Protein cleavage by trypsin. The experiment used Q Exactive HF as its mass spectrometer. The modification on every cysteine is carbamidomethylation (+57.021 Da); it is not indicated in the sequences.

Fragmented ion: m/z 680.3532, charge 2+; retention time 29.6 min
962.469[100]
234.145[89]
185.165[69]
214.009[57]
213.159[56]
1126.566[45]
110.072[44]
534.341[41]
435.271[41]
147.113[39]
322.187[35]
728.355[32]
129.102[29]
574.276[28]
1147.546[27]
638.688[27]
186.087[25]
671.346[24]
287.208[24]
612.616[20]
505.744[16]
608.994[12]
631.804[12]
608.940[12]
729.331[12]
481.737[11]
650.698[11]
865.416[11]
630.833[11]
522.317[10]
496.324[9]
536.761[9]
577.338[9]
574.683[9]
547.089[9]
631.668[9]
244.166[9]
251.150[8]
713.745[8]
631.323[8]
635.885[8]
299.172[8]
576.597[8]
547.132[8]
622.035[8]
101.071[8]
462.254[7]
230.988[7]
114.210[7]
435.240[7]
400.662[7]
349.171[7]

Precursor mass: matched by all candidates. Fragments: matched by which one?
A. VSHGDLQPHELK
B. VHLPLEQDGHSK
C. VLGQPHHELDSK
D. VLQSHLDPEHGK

VLGQPHHELDSK, labeled C. b and y ions that find a matching peak: 1 for A, 4 for B, 12 for C and 4 for D.

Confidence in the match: firm, 99%
Fragment annotation: 962.469 -> y8, 234.145 -> y2, 185.165 -> a2, 213.159 -> b2, 1126.566 -> b10, 110.072 -> immonium H, 147.113 -> y1, 728.355 -> y6, 129.102 -> y1-H2O, 574.276 -> y10(2+), 1147.546 -> y10, 186.087 -> internal GQ, 671.346 -> p-H2O(2+), 729.331 -> internal PHHELD, 481.737 -> y8(2+), 865.416 -> y7, 536.761 -> y9-H2O(2+), 299.172 -> internal LGQ, 101.071 -> immonium Q, 462.254 -> y4, 349.171 -> y3